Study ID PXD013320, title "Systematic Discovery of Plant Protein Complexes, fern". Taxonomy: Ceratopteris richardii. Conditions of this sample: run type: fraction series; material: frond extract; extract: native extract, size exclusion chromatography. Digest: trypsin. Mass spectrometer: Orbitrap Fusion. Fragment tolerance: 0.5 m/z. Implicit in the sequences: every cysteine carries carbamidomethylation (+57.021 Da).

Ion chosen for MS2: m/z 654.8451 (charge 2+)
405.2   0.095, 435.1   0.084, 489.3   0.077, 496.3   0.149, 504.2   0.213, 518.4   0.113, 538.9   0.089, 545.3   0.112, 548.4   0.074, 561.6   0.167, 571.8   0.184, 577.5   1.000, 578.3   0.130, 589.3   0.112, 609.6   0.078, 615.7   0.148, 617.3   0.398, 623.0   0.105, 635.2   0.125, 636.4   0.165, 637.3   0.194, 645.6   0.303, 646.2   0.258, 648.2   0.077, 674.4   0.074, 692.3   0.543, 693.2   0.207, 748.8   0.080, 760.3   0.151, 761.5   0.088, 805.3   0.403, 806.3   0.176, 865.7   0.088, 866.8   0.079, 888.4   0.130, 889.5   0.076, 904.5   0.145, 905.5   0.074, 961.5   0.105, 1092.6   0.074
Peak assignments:
m/z 435.1: y5
m/z 548.4: y6
m/z 635.2: y7
m/z 692.3: y8
m/z 805.3: y9
m/z 904.5: y10
m/z 405.2: b4
m/z 504.2: b5
m/z 617.3: b6
m/z 961.5: b10
m/z 589.3: a6
m/z 645.6: p-18^2
m/z 693.2: y8 iso1
m/z 806.3: y9 iso1
m/z 905.5: y10 iso1
Best match: VSM[+15.9949]AVIGSISGSGK
ID confidence: 99%
Chemical formula: C54H97N15O20S | Calculated monoisotopic mass: 1307.6755 Da | Mass error: +0.1 ppm | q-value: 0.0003 | Protein match: phosphoribosylformylglycinamidine synthase (KP509_32G050500, A0A8T2QUX2) | Position in protein: 675-688 | Taxon: Ceratopteris richardii | Measured neutral mass: 1307.676 Da